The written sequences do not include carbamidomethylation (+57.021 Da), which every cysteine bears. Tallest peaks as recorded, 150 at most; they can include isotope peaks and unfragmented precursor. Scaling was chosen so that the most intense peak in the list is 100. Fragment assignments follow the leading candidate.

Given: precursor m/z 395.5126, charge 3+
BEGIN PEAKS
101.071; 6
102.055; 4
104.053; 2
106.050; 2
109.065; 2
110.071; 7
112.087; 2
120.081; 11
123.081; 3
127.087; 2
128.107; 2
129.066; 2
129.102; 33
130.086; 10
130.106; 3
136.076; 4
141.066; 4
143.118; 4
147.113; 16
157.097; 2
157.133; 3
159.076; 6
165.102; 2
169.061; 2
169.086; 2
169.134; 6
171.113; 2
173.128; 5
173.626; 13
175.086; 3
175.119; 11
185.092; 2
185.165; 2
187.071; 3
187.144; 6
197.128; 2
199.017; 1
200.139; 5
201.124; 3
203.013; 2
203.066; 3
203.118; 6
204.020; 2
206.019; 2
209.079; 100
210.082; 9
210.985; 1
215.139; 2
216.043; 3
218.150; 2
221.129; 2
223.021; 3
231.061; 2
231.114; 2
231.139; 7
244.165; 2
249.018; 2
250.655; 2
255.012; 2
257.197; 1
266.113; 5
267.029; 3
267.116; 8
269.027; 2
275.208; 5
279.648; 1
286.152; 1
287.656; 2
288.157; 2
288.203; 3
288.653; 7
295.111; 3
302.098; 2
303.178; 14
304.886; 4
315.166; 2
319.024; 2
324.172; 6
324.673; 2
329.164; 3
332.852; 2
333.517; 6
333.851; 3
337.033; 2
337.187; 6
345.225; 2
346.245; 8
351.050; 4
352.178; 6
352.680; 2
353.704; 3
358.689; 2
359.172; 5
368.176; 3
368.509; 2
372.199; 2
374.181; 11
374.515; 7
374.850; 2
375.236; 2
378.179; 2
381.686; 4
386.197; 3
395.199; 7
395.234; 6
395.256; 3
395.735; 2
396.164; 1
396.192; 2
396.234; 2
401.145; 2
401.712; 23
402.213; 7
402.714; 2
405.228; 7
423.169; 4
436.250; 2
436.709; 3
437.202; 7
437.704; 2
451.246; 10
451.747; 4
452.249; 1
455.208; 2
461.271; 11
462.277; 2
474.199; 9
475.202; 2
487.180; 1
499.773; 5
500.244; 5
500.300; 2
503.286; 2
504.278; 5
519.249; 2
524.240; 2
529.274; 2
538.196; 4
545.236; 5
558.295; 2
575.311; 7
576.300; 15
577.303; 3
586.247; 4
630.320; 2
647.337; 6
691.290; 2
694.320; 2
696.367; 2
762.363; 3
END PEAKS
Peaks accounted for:
y1 147.11
y2 275.21
y3 346.25
y3++ 173.63
y4 461.27
y4++ 231.14
y5 576.30
y5++ 288.65
y6 647.34
y6++ 324.17
y7 762.36
y7++ 381.69
y9++ 519.25
b2 295.11
b3 423.17
b4 538.20
y1-H2O 129.10
y1-NH3 130.09
y2-H2O 257.20
y5-H2O++ 279.65
y6-H2O++ 315.17
y8-H2O++ 436.71
y8-NH3++ 437.20
b2-CH4SO 231.11
b3-CH4SO 359.17
b4-CH4SO 474.20
b5-CH4SO 545.24
a2 267.12
p-CH4SO+++ 374.18
int(N[Deamidated]AD) 302.10
imm Q 101.07
imm M 104.05
imm F 120.08
y1-H2O isotope 130.11
y6++ isotope 324.67
p-CH4SO+++ isotope 374.52
p-CH4SO+++ 2nd isotope 374.85
y8-NH3++ isotope 437.70
y4 isotope 462.28
b4-CH4SO isotope 475.20
y5 isotope 577.30
Candidate sequences:
#1 M[Oxidation]FQN[Deamidated]ADDAKK - 0.99
Modified residues: oxidation on M1 and deamidation on N4
Formula: C49H77N13O19S
Precursor mass error: -1.7 ppm
Share of listed intensity explained: 35%
Stretches of unproven order: none

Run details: Peptides were generated by digestion with trypsin. For these measurements the instrument was Orbitrap Exploris 480 and fragmentation was done by HCD.